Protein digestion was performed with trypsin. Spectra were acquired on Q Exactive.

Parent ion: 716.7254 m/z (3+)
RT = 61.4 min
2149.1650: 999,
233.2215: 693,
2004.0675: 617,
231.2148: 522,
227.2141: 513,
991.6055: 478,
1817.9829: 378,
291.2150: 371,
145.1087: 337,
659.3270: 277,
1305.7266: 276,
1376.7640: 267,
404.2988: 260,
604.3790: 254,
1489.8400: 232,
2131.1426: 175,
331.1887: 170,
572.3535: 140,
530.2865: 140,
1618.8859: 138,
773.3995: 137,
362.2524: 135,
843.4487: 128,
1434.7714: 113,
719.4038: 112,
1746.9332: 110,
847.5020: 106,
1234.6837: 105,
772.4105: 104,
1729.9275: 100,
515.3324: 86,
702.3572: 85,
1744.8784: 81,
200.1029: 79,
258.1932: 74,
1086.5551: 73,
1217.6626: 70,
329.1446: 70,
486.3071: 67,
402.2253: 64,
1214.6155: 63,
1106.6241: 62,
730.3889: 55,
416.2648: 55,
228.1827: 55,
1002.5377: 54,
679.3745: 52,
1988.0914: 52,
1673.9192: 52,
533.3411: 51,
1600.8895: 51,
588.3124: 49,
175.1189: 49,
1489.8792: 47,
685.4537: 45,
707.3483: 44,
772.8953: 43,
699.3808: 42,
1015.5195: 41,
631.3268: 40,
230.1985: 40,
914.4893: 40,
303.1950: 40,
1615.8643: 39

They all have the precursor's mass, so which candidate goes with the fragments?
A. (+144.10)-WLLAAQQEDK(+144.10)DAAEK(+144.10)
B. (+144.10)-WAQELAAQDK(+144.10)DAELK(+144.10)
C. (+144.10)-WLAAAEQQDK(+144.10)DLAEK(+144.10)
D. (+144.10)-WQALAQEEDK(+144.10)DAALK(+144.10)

Candidate B. Counting the matched b and y ions gives 3 for A, 23 for B, 10 for C and 8 for D.

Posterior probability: 99%
Ion assignments: 291.2150 = y1; 404.2988 = y2; 533.3411 = y3; 604.3790 = y4; 719.4038 = y5; 991.6055 = y6; 1106.6241 = y7; 1234.6837 = y8; 1305.7266 = y9; 1376.7640 = y10; 1489.8400 = y11; 1618.8859 = y12; 1746.9332 = y13; 1817.9829 = y14; 331.1887 = b1; 402.2253 = b2; 530.2865 = b3; 659.3270 = b4; 772.4105 = b5; 843.4487 = b6; 914.4893 = b7; 772.8953 = b11++; 1744.8784 = b13; 515.3324 = y3-H2O; 1217.6626 = y8-NH3; 1600.8895 = y12-H2O; 1729.9275 = y13-NH3; 303.1950 = a1; 200.1029 = internal-AQ; 329.1446 = internal-AQE; 588.3124 = internal-K(+144.10)DAE; 145.1087 = intact tag